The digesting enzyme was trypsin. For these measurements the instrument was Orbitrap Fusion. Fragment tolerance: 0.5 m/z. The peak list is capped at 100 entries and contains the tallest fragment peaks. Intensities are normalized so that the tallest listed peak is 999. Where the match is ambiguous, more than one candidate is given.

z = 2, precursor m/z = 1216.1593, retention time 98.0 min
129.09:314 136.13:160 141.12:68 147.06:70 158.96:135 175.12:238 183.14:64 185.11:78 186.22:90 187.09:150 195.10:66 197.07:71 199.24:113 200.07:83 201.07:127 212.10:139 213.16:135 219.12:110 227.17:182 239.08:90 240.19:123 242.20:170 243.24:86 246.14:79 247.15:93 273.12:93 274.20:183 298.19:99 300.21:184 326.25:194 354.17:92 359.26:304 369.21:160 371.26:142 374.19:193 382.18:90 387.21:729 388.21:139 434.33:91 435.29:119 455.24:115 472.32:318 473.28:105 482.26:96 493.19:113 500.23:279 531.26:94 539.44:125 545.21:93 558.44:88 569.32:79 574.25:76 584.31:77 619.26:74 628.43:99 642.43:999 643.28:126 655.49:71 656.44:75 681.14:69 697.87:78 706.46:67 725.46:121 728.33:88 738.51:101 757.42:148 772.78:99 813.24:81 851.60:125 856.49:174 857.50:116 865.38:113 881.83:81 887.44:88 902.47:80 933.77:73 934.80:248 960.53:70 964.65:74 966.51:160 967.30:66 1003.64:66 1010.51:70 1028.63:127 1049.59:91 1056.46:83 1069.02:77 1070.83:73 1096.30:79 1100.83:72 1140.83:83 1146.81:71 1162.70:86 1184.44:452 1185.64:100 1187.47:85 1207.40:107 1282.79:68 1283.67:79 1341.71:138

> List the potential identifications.
* LSGEIKPGVTATDVVLTVTDM(+15.99)LR, 0.99

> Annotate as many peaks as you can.
y1 at 175.12 | b2-H2O at 183.14 | b2 at 201.07 | b3-H2O at 240.19 | a4 at 359.26 | b4-H2O at 369.21 | b4 at 387.21 | b4 M+1 at 388.21 | y3 at 435.29 | a5 at 472.32 | b5-H2O at 482.26 | b5 at 500.23 | b6 at 628.43 | b7 at 725.46 | y7 at 851.60 | y17^2+ at 902.47 | y18^2+ at 966.51 | y10 at 1162.70 | prec-H2O^2+ at 1207.40

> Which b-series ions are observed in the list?
b2, b4, b5, b6 and b7.

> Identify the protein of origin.
Aconitate hydratase A (acnA, A0QX20), residues 253 to 275.

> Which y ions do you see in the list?
y1, y3, y7, y10, y17 and y18.